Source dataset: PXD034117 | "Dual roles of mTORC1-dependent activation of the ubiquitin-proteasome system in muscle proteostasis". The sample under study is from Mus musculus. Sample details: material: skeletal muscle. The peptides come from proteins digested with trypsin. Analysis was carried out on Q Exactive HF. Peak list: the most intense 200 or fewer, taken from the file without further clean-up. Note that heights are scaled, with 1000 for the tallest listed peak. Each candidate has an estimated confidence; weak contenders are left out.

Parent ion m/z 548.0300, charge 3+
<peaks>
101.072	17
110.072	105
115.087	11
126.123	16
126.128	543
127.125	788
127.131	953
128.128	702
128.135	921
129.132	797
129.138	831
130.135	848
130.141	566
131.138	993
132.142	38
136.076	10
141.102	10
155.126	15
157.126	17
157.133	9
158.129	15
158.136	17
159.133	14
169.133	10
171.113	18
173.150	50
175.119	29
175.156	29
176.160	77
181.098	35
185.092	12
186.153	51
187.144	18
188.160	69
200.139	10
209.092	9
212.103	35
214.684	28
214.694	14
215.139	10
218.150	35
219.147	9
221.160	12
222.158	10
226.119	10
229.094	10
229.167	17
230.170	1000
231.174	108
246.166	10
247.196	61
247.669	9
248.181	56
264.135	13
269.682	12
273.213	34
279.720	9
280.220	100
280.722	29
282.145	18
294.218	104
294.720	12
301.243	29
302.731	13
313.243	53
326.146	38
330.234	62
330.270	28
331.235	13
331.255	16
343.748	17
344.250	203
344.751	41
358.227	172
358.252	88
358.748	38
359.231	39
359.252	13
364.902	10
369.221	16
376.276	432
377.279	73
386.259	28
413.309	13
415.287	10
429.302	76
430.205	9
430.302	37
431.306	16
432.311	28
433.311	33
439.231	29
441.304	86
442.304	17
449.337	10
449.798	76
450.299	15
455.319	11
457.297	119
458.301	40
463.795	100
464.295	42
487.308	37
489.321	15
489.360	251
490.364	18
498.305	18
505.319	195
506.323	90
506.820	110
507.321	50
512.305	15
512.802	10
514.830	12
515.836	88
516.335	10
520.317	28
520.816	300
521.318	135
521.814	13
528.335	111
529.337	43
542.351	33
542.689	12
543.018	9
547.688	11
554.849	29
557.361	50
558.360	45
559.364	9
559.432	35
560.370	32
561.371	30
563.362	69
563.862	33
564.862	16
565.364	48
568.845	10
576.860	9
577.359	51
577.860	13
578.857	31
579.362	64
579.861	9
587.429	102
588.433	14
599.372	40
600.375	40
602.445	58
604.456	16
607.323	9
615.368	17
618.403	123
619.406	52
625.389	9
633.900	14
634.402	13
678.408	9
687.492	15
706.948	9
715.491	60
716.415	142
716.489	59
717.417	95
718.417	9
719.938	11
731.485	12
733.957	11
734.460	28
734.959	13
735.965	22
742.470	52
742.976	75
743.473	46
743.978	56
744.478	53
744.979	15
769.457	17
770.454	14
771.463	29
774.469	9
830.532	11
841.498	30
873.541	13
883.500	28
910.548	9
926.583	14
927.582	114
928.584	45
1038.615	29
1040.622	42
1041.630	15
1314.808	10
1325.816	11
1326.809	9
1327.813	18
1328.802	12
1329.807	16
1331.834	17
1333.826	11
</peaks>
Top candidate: (tmt)-K(tmt)QPNNILK(tmt)
Certainty: 99%
Modifications: a TMT 6/10/11-plex tag on the N-terminus, a TMT 6/10/11-plex tag on K1 and a TMT 6/10/11-plex tag on K8 | Calculated monoisotopic mass: 1641.0546 Da | Error: +8.2 ppm | Intensity explained: 69% | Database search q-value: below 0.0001
Assignments:
- y1, 376.28
- y2, 489.36
- y3, 602.45
- y4++, 358.75
- y5, 830.53
- y6, 927.58
- b1, 587.43
- b1++, 294.22
- b2, 715.49
- b4, 926.58
- b4++, 463.80
- b5, 1040.62
- b5++, 520.82
- b6++, 577.36
- b7++, 633.90
- y6-NH3, 910.55
- y7-NH3, 1038.62
- b5-NH3++, 512.31
- b6-NH3++, 568.85
- b7-NH3++, 625.39
- a1, 559.43
- a2, 687.49
- precursor-NH3+++, 542.35
- int(PNN), 326.15
- int(PNNI), 439.23
- immonium Q, 101.07
- whole tag, 230.17
- reporter, 126.12
- reporter, 126.13
- reporter, 127.13
- reporter, 127.13
- reporter, 128.13
- reporter, 128.14
- reporter, 129.13
- reporter, 129.14
- reporter, 130.14
- reporter, 130.14
- reporter, 131.14
- reporter 13C, 132.14
- whole tag 13C, 231.17
- b1++ 13C, 294.72
- y4++ 13C, 359.25
- y1 13C, 377.28
- b4++ 13C, 464.30
- y2 13C, 490.36
- b5-NH3++ 13C, 512.80
- b5++ 13C, 521.32
- precursor-NH3+++ 13C, 542.69
- precursor-NH3+++ 13C2, 543.02
- b6++ 13C, 577.86
- b1 13C, 588.43
- b7++ 13C, 634.40
- y6 13C, 928.58
- b5 13C, 1041.63